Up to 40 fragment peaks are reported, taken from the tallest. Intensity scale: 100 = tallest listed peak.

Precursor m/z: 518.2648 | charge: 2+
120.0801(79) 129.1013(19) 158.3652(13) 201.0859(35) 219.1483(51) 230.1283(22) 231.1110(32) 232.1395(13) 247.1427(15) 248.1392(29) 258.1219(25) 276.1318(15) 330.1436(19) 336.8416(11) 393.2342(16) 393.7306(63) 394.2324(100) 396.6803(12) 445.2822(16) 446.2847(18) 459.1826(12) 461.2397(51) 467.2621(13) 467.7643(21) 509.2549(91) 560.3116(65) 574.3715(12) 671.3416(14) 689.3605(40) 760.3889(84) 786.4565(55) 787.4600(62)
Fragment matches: 120.0801 is imm. F, 201.0859 is int AE, 232.1395 is y2, 248.1392 is a2, 258.1219 is b2-H2O, 276.1318 is b2, 330.1436 is b3-NH3, 459.1826 is b4-NH3, 461.2397 is y4, 509.2549 is precursor-H2O 2+, 560.3116 is y5, 671.3416 is y6-H2O, 689.3605 is y6, 760.3889 is y7
Candidates, best first:
* QFAEVTQGR (confidence 99%)
Elemental formula: C44H70N14O15
Calculated mass: 1034.5145 Da
Precursor neutral mass: 1034.515 Da

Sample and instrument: The proteins underwent trypsin digestion. Fragment spectra were generated by HCD and measured on Orbitrap Exploris 480.